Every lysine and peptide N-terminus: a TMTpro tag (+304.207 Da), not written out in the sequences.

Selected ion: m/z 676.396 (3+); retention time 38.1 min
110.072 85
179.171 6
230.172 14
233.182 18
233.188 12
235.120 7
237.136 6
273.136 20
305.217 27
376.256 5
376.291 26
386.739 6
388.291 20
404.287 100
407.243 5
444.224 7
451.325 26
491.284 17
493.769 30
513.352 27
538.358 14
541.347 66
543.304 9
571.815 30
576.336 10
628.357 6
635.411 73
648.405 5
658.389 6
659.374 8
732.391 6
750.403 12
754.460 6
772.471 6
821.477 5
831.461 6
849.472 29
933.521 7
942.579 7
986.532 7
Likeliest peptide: AN(deam)GTTVHVGIHPSK [near certain]
Calculated monoisotopic mass: 2026.1457 Da; Order taken from the database: G3-T5
Peak labels: H immonium = 110.07, HP internal = 235.12, VH internal = 237.14, intact tag = 305.22, b(1) = 376.26, y(4)^2 = 386.74, HVGI internal = 407.24, y(1) = 451.33, b(2) = 491.28, b(7)^2 = 493.77, y(2) = 538.36, b(8)^2 = 543.30, b(9)^2 = 571.82, b(10)^2 = 628.36, y(3) = 635.41, b(5)-H2O = 732.39, b(5) = 750.40, y(4)-H2O = 754.46, y(4) = 772.47, a(6) = 821.48, b(6)-H2O = 831.46, b(6) = 849.47, y(6) = 942.58, b(7) = 986.53

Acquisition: The sample originates from Mus musculus. The sample: material: whole brain. Protease used: trypsin. Instrument: Q Exactive HF-X (fragmentation by HCD).